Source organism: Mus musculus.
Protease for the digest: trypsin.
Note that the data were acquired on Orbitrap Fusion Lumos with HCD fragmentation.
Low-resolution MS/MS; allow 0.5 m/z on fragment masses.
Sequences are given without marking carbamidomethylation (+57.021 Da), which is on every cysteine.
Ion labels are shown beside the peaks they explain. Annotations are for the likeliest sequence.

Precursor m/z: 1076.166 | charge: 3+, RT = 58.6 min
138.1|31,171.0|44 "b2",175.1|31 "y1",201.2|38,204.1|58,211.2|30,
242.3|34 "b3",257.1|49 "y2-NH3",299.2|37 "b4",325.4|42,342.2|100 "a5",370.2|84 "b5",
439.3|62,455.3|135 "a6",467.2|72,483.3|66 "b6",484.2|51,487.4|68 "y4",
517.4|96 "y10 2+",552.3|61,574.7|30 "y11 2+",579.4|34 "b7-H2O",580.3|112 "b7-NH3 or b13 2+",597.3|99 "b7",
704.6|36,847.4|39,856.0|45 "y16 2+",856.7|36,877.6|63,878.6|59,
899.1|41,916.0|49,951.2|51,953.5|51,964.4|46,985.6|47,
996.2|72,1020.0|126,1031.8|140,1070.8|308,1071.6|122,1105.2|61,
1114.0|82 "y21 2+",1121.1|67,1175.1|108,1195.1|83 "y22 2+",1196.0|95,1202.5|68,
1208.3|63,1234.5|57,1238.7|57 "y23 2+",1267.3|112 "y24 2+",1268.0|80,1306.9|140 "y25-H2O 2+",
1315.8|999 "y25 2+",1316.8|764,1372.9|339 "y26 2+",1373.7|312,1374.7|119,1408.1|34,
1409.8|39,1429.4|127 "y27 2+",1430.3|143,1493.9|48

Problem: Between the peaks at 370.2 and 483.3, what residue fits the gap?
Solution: A difference of 113.1 is observed; it matches leucine or isoleucine (L/I), residue mass 113.1.

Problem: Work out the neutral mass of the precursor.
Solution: Applying (m/z − 1.00728) × 3 yields 3225.476 Da.

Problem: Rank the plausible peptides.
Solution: {"LGAGALNPGSYASLEDTSDKMDGTASDDGRVR": "99%"}

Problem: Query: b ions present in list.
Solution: b2, b3, b4, b5, b6 and b7.

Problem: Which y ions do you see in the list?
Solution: y1, y4, y10, y11, y16, y21, y22, y23, y24, y25, y26 and y27.

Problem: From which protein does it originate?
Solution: CLIP-associating protein 2 (Clasp2, Q8BRT1), residues 401 to 432.